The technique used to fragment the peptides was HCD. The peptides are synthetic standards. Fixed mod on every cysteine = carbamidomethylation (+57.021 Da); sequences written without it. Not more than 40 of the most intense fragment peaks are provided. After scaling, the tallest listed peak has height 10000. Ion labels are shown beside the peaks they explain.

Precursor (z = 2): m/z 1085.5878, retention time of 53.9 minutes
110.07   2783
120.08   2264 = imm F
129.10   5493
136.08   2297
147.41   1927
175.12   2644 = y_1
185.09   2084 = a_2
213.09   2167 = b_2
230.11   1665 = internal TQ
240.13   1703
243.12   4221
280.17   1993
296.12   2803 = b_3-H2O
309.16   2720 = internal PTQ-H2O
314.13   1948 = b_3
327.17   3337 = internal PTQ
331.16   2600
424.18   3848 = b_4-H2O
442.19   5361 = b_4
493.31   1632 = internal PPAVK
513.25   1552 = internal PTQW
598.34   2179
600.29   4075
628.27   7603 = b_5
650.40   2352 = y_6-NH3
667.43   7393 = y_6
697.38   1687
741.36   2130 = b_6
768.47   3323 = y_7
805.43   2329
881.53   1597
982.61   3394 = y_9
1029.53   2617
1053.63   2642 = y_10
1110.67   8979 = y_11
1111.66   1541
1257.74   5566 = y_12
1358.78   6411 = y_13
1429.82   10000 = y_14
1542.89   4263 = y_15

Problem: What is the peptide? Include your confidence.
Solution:
- DPTQWIATFGATITPPAVKR (prob. 0.99)

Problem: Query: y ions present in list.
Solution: y1, y6, y7, y9, y10, y11, y12, y13, y14 and y15.

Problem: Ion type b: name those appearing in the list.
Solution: b2, b3, b4, b5 and b6.

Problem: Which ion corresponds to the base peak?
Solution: Identity of m/z 1429.82: y_14 - the last 14 residues (ATFGATITPPAVKR), charge 1+.

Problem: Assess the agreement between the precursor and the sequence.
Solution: The calculated m/z is 1085.5864, so the error is +1.3 ppm.